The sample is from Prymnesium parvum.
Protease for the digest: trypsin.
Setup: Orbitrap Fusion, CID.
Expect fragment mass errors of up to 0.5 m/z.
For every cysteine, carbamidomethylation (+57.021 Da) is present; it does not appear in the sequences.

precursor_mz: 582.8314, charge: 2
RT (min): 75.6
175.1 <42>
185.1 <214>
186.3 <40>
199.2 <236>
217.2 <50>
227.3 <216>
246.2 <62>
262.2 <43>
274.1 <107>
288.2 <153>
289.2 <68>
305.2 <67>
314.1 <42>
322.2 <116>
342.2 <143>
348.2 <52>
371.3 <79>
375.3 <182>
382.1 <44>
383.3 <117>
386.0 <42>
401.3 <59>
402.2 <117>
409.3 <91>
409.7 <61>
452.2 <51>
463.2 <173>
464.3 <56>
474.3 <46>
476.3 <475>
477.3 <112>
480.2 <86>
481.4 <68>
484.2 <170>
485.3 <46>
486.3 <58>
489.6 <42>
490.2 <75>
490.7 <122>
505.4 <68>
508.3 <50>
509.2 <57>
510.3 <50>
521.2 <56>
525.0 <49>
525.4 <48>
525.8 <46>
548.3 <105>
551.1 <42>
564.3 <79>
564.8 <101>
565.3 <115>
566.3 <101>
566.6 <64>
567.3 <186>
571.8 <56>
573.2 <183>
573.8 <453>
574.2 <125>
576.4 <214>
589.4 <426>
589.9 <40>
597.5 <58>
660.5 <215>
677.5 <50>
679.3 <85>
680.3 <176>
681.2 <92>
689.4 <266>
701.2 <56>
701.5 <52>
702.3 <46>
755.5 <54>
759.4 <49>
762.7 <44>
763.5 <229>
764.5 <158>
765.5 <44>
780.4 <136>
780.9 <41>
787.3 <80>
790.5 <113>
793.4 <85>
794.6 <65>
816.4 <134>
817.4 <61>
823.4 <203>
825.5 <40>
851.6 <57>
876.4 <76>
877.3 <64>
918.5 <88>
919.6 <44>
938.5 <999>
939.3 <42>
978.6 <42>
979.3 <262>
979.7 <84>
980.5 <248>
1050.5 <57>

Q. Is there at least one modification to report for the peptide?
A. No modification to report.

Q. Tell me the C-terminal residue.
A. Residue: arginine (R).

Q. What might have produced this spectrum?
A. LIDYAITTVR, 99%

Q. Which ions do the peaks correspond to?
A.
* 175.1 = y1+
* 199.2 = a2+
* 227.3 = b2+
* 274.1 = y2+
* 342.2 = b3+
* 375.3 = y3+
* 476.3 = y4+
* 505.4 = b4+
* 573.8 = precursor-H2O++
* 576.4 = b5+
* 589.4 = y5+
* 660.5 = y6+
* 689.4 = b6+
* 790.5 = b7+
* 823.4 = y7+
* 938.5 = y8+

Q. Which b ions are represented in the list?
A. b2, b3, b4, b5, b6 and b7.

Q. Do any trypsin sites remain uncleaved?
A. No.

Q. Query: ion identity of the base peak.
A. It is y8+ at m/z 938.5: the last 8 residues (DYAITTVR), charge 1+.